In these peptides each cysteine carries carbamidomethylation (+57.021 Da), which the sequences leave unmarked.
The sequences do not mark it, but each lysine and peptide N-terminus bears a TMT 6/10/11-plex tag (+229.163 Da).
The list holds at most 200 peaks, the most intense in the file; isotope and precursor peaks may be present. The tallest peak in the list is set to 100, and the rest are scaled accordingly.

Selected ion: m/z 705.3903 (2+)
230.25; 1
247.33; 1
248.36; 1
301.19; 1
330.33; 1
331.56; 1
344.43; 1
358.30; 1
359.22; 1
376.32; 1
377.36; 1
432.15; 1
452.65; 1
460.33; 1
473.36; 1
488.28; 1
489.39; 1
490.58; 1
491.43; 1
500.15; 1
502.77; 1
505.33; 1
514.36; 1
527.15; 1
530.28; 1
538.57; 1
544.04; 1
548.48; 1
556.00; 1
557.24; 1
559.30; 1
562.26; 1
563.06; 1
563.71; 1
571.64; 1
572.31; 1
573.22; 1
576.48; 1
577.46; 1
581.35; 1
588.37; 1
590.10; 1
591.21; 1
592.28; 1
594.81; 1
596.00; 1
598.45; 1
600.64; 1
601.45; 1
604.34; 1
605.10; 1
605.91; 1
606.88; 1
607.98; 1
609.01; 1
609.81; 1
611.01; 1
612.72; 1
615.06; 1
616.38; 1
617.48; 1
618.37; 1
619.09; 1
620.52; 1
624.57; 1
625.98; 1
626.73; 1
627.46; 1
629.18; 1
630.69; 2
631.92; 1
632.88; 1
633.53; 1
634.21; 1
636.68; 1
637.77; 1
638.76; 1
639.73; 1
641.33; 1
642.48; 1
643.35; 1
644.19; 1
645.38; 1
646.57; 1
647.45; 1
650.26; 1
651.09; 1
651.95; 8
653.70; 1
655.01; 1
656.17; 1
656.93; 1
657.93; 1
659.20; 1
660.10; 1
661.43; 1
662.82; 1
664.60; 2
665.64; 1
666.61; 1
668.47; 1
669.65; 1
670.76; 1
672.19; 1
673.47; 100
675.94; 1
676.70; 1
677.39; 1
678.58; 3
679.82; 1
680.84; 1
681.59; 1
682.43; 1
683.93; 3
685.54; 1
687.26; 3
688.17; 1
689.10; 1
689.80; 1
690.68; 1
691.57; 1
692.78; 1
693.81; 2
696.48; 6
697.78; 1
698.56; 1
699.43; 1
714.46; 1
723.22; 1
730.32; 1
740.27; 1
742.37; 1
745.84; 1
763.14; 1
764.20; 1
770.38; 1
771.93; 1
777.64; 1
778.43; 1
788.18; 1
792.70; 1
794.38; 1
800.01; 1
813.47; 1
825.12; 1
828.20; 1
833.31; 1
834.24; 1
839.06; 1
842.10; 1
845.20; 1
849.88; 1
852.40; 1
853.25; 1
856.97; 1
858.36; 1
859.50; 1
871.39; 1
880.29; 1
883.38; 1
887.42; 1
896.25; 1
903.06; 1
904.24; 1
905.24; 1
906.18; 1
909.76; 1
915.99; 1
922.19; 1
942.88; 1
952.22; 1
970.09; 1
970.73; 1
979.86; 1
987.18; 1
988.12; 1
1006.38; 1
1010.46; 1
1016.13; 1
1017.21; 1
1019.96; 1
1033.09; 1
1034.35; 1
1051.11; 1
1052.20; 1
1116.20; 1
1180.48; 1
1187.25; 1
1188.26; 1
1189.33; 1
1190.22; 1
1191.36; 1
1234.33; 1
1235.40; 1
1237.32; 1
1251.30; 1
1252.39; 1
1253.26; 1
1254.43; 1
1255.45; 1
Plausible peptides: {"EEQM[+15.9949]ASIK": "90%"}
Molecular formula: C54[13C]8H106N12[15N]2O20S | Share of listed intensity explained: 3% | Backbone bonds with an ion: 0 of 7 | Source protein: Inhibitor of growth protein 3 (ING3, Q9NXR8) | Position in protein: 59-66 | Protein's organism: Homo sapiens
Identified fragments: 696.48 is parent-18^2

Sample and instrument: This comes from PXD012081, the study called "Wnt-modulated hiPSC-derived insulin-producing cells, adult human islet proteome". Material from Homo sapiens was analysed. Sample details: run type: fraction series; material: hiPSC-derived pancreatic endocrine cells and adult pancreatic islets (mixed in TMT pool); extract: basic pH reversed-phase peptide fraction. Digestion enzyme: trypsin. These are CID spectra acquired on Orbitrap Fusion. Expect fragment mass errors of up to 0.5 m/z.